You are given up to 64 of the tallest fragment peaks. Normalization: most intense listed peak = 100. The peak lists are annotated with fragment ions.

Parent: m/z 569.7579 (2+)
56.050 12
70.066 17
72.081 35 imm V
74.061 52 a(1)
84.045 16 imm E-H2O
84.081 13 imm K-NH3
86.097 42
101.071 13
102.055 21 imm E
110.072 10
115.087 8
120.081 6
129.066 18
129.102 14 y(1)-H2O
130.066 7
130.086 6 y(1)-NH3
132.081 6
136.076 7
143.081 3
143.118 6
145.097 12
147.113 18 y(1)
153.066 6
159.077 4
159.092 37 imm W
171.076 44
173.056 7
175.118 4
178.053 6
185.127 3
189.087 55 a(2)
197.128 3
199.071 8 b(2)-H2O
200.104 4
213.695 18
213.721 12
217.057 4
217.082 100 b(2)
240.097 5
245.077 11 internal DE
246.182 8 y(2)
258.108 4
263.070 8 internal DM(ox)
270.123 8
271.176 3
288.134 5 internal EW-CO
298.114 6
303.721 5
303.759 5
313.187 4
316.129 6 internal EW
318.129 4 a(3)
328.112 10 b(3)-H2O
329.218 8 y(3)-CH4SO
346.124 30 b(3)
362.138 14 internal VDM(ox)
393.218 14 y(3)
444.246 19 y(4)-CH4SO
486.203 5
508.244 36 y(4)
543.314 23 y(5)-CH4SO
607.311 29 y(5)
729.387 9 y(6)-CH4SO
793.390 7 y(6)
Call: TDEWVDM(ox)VK
ID confidence: 0.99
Calculated mass: 1137.5012 Da
Mass error: +0.0 ppm
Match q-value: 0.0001
Protein: Chaperonin GroEL (groEL, A0A3F3GZF0)
Taxon: Fructobacillus tropaeoli
Observed mass: 1137.501 Da

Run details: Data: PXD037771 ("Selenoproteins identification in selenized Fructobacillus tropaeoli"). The biological material was derived from Fructobacillus tropaeoli. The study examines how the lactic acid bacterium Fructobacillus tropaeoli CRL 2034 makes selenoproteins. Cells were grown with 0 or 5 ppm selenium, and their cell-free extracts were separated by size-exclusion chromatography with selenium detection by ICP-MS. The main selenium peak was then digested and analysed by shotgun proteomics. Sample details: strain: CRL 2034; material: cell-free extract; medium: MRSf; time: 24 h growth; extract: size-exclusion chromatography selenium peak fraction, trypsin digest. The peptides come from proteins digested with trypsin. Mass spectrometer: Q Exactive HF. Fragmentation method: HCD.